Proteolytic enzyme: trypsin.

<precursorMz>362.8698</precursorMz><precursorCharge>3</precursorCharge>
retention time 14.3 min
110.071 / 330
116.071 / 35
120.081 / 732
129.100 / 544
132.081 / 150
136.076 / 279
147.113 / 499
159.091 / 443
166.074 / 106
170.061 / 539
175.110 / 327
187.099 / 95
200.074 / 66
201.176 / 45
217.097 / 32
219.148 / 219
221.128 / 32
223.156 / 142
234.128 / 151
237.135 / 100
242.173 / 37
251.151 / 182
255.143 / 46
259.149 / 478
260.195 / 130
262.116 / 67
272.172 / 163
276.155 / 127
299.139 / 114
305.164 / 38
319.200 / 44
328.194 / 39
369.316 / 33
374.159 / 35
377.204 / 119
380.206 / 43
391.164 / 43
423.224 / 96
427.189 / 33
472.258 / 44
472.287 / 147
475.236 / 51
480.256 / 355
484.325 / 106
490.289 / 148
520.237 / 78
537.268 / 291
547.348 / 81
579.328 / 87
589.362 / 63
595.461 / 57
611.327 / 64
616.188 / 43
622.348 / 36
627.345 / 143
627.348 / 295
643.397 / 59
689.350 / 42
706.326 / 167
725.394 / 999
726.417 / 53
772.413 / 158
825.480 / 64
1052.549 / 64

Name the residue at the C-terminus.
K, that is, lysine.

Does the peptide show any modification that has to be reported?
No, none to report.

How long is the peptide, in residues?
A total of 9 residues.

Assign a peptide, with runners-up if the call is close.
NFVVHITEK
How sure: confident

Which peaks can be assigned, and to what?
110.07: imm(H)
120.08: imm(F)
147.11: y1
234.13: a2
237.14: y4-NH3^2+
262.12: b2
276.16: y2
377.20: y3
490.29: y4
627.35: y5
726.42: y6
825.48: y7

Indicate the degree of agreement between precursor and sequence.
Taking 362.8696 as the calculated m/z, the error equals +0.6 ppm.

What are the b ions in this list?
b2.